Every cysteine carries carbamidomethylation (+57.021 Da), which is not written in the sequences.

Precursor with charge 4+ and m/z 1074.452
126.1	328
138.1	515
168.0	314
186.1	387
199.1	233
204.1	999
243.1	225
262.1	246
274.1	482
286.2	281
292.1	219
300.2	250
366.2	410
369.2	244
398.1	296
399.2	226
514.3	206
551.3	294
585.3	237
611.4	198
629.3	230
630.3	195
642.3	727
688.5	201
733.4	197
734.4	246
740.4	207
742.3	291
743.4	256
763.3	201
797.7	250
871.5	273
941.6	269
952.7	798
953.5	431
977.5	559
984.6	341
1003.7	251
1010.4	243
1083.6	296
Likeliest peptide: unknown
Observed mass: 4293.779 Da

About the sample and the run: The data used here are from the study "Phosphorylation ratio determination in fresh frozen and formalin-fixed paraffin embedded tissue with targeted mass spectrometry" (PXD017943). Organism(s): Homo sapiens. The sample: material: fresh frozen brain tissue; clinical group: normal brain. For these measurements the instrument was Orbitrap Fusion Lumos. Fragment m/z values are accurate only to about 0.5.